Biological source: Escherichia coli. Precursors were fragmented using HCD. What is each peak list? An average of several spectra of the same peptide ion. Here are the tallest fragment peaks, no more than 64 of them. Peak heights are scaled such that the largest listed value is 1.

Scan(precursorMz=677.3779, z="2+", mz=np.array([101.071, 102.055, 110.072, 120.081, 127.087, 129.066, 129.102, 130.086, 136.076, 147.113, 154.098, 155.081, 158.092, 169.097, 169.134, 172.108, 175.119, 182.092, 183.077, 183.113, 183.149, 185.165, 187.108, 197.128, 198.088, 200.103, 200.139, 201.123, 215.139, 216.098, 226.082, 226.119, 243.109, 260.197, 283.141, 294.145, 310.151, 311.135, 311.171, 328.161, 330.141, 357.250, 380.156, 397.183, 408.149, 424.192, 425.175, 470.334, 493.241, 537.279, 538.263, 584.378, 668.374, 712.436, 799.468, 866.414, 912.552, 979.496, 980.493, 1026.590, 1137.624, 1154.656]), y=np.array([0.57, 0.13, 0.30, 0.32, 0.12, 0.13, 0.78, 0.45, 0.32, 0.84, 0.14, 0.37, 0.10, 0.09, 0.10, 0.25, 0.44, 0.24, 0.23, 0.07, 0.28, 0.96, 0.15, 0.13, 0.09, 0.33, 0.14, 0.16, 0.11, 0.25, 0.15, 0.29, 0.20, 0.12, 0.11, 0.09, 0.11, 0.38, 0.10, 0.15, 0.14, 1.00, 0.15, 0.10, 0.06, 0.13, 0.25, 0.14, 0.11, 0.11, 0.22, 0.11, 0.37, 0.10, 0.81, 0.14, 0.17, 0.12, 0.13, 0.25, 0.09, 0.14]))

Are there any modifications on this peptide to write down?
No, there is none to report.

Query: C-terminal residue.
Lysine (K).

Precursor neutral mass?
The neutral mass is 1352.741 Da, from (m/z − 1.00728) × 2.

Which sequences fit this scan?
QAQNISQNLPIK
Confidence: 99%

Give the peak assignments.
147.113	y1
260.197	y2
357.250	y3
470.334	y4
584.378	y5
712.436	y6
799.468	y7
912.552	y8
1026.590	y9
1154.656	y10
200.103	b2
328.161	b3
129.102	y1-H2O
130.086	y1-NH3
1137.624	y10-NH3
182.092	b2-H2O
183.077	b2-NH3
310.151	b3-H2O
311.135	b3-NH3
424.192	b4-H2O
425.175	b4-NH3
537.279	b5-H2O
538.263	b5-NH3
866.414	b8-H2O
979.496	b9-H2O
101.071	a1
172.108	a2
668.374	p-H2O++
183.113	internal IS-H2O
198.088	internal SQ-H2O
201.123	internal IS
216.098	internal SQ
243.109	internal QN
330.141	internal SQN
980.493	b9-H2O isotope

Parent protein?
Lipoprotein YghG (yghG, Q46835), residues 39 to 50.

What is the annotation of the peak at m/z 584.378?
The peak at m/z 584.378 is y5: the last 5 residues (NLPIK), charge 1+.

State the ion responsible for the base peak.
Ion: y3. m/z: 357.250. Corresponds to the last 3 residues (PIK), charge 1+.

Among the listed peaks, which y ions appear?
y1, y2, y3, y4, y5, y6, y7, y8, y9 and y10.